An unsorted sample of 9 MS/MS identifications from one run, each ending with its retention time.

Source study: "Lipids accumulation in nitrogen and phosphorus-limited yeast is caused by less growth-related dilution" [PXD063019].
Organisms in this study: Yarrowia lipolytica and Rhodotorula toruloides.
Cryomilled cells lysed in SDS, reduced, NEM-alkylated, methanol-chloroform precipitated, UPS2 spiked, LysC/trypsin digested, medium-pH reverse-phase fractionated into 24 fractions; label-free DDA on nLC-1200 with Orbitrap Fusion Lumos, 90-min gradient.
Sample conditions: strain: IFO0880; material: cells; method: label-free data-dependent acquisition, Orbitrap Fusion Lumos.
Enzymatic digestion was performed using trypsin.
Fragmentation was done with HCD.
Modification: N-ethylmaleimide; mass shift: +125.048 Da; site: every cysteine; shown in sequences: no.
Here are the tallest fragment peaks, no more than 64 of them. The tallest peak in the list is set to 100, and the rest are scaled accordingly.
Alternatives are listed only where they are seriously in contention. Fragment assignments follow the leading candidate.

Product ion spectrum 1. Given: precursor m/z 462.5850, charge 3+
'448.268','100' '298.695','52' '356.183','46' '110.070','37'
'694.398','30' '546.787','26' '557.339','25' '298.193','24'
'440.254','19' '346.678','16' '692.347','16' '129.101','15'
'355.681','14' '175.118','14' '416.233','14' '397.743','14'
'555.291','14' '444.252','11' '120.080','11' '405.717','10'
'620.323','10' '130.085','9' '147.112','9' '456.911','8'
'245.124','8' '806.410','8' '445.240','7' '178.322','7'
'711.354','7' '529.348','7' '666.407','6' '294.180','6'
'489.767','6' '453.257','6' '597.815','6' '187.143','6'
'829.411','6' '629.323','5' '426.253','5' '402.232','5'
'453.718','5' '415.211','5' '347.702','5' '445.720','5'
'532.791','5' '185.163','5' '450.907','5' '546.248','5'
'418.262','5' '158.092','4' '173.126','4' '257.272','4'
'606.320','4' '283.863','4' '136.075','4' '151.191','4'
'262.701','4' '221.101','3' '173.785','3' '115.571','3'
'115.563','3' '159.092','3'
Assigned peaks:
  110.07 imm(H)
  120.08 imm(F)
  129.10 y(1)-H2O+
  130.09 y(1)-NH3+
  147.11 y(1)+
  294.18 y(2)+
  346.68 y(5)++
  347.70 b(6)++
  415.21 y(6)++
  416.23 b(7)++
  444.25 b(4)+
  456.91 p-NH3+++
  489.77 b(8)++
  529.35 a(5)+
  546.25 HFNF internal
  546.79 b(9)++
  555.29 y(4)+
  557.34 b(5)+
  606.32 y(10)-H2O++
  620.32 b(10)++
  666.41 a(6)+
  692.35 y(5)+
  694.40 b(6)+
  829.41 y(6)+
ID: RSTVLHHFNFK
Confidence: very high
RT: 30.3 min

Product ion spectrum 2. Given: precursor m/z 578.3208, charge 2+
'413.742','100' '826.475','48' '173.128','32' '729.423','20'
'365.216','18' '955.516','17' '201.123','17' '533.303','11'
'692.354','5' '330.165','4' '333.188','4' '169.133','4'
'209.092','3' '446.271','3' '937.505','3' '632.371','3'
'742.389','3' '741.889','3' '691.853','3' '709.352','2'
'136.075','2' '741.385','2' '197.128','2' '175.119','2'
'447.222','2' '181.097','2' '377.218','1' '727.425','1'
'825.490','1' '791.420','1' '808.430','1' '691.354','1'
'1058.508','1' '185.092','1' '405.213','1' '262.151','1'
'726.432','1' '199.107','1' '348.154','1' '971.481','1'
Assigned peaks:
  169.13 PV-CO internal
  173.13 a(2)+
  175.12 y(1)+
  197.13 PV internal
  201.12 b(2)+
  262.15 y(2)+
  330.17 b(3)+
  333.19 y(3)+
  365.22 y(7)++
  413.74 y(8)++
  446.27 y(4)+
  533.30 y(5)+
  632.37 y(6)+
  692.35 b(7)-H2O+
  729.42 y(7)+
  826.48 y(8)+
  937.51 y(9)-H2O+
  955.52 y(9)+
ID: SIEPPVSLASR
Confidence: very high
RT: 52.8 min

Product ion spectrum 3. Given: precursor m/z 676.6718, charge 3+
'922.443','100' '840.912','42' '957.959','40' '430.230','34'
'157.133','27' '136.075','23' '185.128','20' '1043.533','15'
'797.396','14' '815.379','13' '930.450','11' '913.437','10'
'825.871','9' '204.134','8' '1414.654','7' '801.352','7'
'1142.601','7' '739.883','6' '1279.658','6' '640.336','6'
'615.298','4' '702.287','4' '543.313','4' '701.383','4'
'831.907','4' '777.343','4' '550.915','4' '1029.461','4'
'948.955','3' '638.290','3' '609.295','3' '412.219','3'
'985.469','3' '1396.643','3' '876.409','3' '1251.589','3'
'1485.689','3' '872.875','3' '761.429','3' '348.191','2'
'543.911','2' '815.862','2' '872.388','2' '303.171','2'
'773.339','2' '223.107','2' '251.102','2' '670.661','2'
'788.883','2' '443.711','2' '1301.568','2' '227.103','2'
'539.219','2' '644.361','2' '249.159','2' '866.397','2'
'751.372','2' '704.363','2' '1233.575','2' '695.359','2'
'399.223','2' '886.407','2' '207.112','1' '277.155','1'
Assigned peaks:
  136.08 imm(Y)
  157.13 a(2)+
  185.13 b(2)+
  204.13 y(2)+
  223.11 YS-CO internal
  227.10 PE internal
  251.10 YS internal
  348.19 b(3)+
  412.22 y(4)-H2O+
  430.23 y(4)+
  443.71 b(8)++
  543.31 y(5)+
  615.30 y(17)+++
  640.34 y(12)++
  644.36 y(6)+
  695.36 y(13)-H2O++
  701.38 y(7)+
  704.36 y(13)++
  739.88 y(14)++
  788.88 y(15)-NH3++
  797.40 y(15)++
  831.91 y(16)-H2O++
  840.91 y(16)++
  886.41 b(8)+
  922.44 y(17)++
  930.45 y(9)+
  948.96 y(18)-H2O++
  957.96 y(18)++
  985.47 b(9)+
  1043.53 y(10)+
  1142.60 y(11)+
  1279.66 y(12)+
  1485.69 b(14)+
ID: LAYSDAQHVIDNGTLPEGK
Confidence: very high
RT: 53.6 min

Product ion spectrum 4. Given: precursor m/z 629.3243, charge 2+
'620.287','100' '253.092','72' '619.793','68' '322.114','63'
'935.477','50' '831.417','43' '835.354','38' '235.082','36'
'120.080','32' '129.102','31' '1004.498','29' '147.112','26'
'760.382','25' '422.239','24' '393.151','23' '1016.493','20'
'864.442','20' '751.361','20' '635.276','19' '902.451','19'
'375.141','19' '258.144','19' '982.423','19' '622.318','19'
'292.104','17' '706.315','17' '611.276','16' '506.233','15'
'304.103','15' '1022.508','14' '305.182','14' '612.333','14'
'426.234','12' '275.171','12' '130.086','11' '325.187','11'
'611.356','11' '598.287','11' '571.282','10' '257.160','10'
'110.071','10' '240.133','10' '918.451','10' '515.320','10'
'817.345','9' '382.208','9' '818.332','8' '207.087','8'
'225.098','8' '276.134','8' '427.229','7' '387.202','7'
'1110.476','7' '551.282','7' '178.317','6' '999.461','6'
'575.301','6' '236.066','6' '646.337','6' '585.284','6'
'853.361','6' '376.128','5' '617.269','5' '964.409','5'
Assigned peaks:
  129.10 y(1)-H2O+
  130.09 y(1)-NH3+
  147.11 y(1)+
  427.23 b(5)+
  575.30 y(5)+
  585.28 y(12)-NH3++
  646.34 y(6)+
  760.38 y(7)+
  831.42 y(8)+
  902.45 y(9)+
  999.46 y(10)-NH3+
  1016.49 y(10)+
ID: AGLNAANADEIAK
Confidence: very high
RT: 37.9 min

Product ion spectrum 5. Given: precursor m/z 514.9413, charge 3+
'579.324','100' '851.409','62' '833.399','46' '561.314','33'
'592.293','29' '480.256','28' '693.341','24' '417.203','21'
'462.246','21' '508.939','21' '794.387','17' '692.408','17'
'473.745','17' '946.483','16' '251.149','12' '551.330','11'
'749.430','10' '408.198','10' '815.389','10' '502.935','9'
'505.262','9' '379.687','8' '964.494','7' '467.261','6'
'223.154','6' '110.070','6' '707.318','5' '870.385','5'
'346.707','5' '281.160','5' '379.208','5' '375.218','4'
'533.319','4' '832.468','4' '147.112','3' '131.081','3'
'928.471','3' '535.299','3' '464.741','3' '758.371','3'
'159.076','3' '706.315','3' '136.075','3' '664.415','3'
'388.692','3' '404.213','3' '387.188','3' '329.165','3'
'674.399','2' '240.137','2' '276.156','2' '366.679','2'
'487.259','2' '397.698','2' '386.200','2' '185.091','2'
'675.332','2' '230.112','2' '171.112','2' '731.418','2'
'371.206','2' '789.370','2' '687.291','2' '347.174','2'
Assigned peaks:
  110.07 imm(H)
  131.08 GT-CO internal
  147.11 y(1)+
  159.08 GT internal
  171.11 LG internal
  223.15 a(2)+
  230.11 TQ internal
  251.15 b(2)+
  276.16 y(2)+
  281.16 b(6)-H2O++
  346.71 b(7)++
  347.17 y(6)++
  375.22 b(8)++
  379.21 b(4)+
  386.20 y(3)-H2O+
  387.19 y(3)-NH3+
  388.69 y(7)-H2O++
  397.70 y(7)++
  404.21 y(3)+
  417.20 y(8)-H2O++
  462.25 b(5)-H2O+
  467.26 b(10)-H2O++
  473.75 y(9)-H2O++
  480.26 b(5)+
  505.26 y(4)+
  508.94 p-H2O+++
  551.33 a(6)+
  561.31 b(6)-H2O+
  579.32 b(6)+
  592.29 y(5)+
  664.42 a(7)+
  674.40 b(7)-H2O+
  675.33 y(6)-H2O+
  692.41 b(7)+
  693.34 y(6)+
  731.42 b(8)-H2O+
  749.43 b(8)+
  794.39 y(7)+
  832.47 b(9)-H2O+
  833.40 y(8)-H2O+
  851.41 y(8)+
  946.48 y(9)-H2O+
  964.49 y(9)+
ID: HLGATVIGTTSTQEK
Confidence: very high
RT: 32.9 min

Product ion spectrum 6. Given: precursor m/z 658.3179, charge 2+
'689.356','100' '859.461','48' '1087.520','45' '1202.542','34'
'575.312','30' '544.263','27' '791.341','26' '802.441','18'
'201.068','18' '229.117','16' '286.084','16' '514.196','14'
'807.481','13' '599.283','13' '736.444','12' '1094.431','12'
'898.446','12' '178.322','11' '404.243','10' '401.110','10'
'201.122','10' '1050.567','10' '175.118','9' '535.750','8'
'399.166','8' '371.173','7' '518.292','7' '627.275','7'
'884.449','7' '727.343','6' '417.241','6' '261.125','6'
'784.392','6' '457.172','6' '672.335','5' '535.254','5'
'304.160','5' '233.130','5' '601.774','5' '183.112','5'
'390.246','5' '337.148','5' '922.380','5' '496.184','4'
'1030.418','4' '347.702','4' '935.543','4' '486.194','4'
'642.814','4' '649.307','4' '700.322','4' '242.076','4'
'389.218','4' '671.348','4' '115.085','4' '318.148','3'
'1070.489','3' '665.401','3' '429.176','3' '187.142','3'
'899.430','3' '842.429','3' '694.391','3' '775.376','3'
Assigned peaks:
  175.12 y(1)+
  201.12 a(2)+
  229.12 b(2)+
  286.08 CG internal
  304.16 y(2)+
  399.17 CGI internal
  401.11 DCG internal
  417.24 y(3)+
  429.18 a(3)+
  457.17 b(3)+
  496.18 b(4)-H2O+
  514.20 b(4)+
  518.29 y(4)+
  535.25 y(9)-H2O++
  535.75 y(9)-NH3++
  544.26 y(9)++
  575.31 y(5)+
  599.28 a(5)+
  601.77 y(10)++
  627.28 b(5)+
  649.31 p-H2O++
  671.35 y(6)-H2O+
  672.34 y(6)-NH3+
  689.36 y(6)+
  802.44 y(7)+
  842.43 y(8)-NH3+
  859.46 y(8)+
  1070.49 y(9)-NH3+
  1087.52 y(9)+
  1202.54 y(10)+
ID: LDCGINGTIER
Confidence: very high
RT: 54.8 min

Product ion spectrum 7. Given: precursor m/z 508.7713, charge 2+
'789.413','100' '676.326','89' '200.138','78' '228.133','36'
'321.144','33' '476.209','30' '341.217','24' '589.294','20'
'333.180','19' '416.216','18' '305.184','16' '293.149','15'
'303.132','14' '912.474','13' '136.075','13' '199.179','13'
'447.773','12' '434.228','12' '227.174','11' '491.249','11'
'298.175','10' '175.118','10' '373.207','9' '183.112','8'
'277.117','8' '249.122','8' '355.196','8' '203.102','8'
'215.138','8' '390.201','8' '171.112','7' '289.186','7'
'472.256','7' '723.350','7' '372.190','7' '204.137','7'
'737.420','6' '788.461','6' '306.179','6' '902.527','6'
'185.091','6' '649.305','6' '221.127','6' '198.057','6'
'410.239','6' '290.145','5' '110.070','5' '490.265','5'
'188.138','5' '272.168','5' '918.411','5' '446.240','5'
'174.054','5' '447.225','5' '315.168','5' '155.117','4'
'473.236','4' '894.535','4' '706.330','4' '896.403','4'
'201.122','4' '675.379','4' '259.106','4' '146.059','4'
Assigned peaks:
  171.11 LG internal
  175.12 y(1)+
  183.11 LS-H2O internal
  199.18 LL-CO internal
  200.14 a(2)+
  201.12 LS internal
  227.17 LL internal
  228.13 b(2)+
  290.15 y(2)+
  341.22 b(3)+
  410.24 b(4)-H2O+
  476.21 y(4)+
  589.29 y(5)+
  676.33 y(6)+
  789.41 y(7)+
ID: NLLSLGEDR
Confidence: very high
RT: 54.9 min

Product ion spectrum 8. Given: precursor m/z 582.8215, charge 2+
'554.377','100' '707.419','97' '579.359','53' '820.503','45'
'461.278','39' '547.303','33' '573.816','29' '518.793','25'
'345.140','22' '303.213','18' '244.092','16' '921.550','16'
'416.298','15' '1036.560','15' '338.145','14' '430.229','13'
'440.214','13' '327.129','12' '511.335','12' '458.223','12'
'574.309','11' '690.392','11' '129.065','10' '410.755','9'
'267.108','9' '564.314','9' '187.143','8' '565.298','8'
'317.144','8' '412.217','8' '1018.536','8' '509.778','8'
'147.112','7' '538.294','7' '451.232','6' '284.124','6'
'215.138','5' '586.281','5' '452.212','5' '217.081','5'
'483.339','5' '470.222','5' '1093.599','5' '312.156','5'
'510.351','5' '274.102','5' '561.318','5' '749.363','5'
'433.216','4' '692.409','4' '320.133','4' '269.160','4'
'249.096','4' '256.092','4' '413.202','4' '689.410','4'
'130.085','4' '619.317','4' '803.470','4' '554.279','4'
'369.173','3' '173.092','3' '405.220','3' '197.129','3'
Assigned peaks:
  129.07 b(2)+
  130.09 y(1)-NH3+
  147.11 y(1)+
  187.14 TL-CO internal
  197.13 TL-H2O internal
  215.14 TL internal
  217.08 DT internal
  244.09 b(3)+
  256.09 GDT-H2O internal
  274.10 GDT internal
  303.21 y(2)+
  317.14 a(4)+
  327.13 b(4)-H2O+
  345.14 b(4)+
  410.76 y(6)++
  416.30 y(3)+
  430.23 a(5)+
  440.21 b(5)-H2O+
  458.22 b(5)+
  461.28 y(7)++
  518.79 y(8)++
  538.29 y(9)-H2O++
  547.30 y(9)++
  573.82 p-H2O++
  574.31 p-NH3++
  579.36 y(4)+
  586.28 b(6)+
  690.39 y(5)-NH3+
  707.42 y(5)+
  803.47 y(6)-NH3+
  820.50 y(6)+
  921.55 y(7)+
  1018.54 b(9)+
  1093.60 y(9)+
ID: AGDTLQYLRK
Confidence: very high
RT: 34.3 min

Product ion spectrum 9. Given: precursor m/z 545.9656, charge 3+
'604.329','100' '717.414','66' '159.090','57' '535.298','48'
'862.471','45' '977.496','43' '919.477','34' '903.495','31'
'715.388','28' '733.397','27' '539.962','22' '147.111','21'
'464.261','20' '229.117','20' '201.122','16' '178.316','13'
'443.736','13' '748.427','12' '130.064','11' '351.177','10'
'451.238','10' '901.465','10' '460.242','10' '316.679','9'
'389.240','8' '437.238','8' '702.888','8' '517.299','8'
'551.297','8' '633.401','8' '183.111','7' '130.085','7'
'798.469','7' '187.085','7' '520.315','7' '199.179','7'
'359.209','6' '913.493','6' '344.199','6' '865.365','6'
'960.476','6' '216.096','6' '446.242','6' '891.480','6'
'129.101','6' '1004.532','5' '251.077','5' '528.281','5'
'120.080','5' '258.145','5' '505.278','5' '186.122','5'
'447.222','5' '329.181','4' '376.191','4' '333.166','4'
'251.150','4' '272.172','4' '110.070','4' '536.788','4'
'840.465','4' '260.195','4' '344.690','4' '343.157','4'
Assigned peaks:
  110.07 imm(H)
  129.10 y(1)-H2O+
  130.09 y(1)-NH3+
  147.11 y(1)+
  159.09 imm(W)
  183.11 LS-H2O internal
  186.12 a(2)+
  201.12 LS internal
  216.10 SQ internal
  251.15 HL internal
  258.15 y(2)-H2O+
  316.68 b(6)++
  329.18 LSQ internal
  333.17 b(3)-H2O+
  351.18 b(3)+
  359.21 y(6)++
  389.24 y(3)+
  443.74 y(7)-NH3++
  451.24 b(8)-H2O++
  460.24 b(8)++
  464.26 b(4)+
  517.30 y(4)+
  535.30 b(5)+
  539.96 p-H2O+++
  551.30 y(9)++
  604.33 y(5)+
  702.89 y(12)-H2O++
  715.39 b(7)-H2O+
  717.41 y(6)+
  733.40 b(7)+
  891.48 a(8)+
  901.47 b(8)-H2O+
  903.50 y(7)+
  919.48 b(8)+
  1004.53 y(8)+
ID: NVHLAPTWLSQLEK
Confidence: very high
RT: 70.8 min